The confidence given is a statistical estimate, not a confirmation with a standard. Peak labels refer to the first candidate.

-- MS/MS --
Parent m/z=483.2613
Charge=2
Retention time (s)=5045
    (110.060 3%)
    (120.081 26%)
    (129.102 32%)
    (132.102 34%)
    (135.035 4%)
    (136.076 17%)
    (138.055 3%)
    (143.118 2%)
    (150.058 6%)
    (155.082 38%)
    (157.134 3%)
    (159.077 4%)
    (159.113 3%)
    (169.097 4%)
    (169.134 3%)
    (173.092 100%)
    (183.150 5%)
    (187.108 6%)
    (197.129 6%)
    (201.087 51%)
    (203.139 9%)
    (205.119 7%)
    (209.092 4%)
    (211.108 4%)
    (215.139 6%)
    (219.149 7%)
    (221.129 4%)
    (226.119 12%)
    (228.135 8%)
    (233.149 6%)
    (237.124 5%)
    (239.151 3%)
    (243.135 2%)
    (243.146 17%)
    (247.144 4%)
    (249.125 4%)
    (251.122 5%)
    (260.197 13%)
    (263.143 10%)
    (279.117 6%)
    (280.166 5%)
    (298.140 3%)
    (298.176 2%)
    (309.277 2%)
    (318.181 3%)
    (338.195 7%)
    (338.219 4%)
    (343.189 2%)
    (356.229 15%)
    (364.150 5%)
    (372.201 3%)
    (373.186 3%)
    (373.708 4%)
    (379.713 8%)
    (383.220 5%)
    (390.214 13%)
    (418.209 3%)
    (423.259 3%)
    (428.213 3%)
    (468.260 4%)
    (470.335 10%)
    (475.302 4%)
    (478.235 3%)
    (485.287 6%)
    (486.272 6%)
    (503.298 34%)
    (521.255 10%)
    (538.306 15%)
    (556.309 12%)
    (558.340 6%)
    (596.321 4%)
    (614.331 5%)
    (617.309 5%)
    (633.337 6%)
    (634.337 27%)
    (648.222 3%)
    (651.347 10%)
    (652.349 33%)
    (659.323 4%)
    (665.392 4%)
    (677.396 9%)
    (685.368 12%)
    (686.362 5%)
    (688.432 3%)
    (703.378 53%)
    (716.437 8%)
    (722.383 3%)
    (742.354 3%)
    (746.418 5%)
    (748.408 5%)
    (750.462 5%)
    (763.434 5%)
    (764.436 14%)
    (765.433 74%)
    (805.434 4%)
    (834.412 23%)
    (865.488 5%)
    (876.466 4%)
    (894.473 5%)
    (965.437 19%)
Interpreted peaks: immonium F (120.081) | y1 (132.102) | a2 (173.092) | b2 (201.087) | int EL-CO (215.139) | int LN (228.135) | int EL (243.135) | int NK (243.146) | int FM-CO (251.122) | y2 (263.143) | int FM (279.117) | b6-H2O++ (343.189) | int LNK (356.229) | y6++ (383.220) | int NKF (390.214) | b4 (428.213) | int LNKF (503.298) | int NKFM (521.255) | y4 (538.306) | b5 (556.309) | y5 (652.349) | b6-H2O (685.368) | b6 (703.378) | y6-NH3 (748.408) | y6 (765.433) | b7 (834.412) | y7-H2O (876.466) | y7 (894.473)
Interpretation: AELNKFML (99%)
Mods: none
Bonds covered: 7 of 7
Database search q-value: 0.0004
Species: Homo sapiens
Measured neutral mass: 964.508 Da
Order not shown by the fragments: none

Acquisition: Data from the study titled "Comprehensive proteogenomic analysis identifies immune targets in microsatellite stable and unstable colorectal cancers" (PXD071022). Sample species: Homo sapiens. Recorded for this sample: material: primary tumor tissue (large intestine); clinical group: colorectal adenocarcinoma; extract: HLA class I peptides (W6/32 immunoprecipitation). Sample preparation did not include digestion with a protease. Measurements were performed with Orbitrap Ascend as the instrument.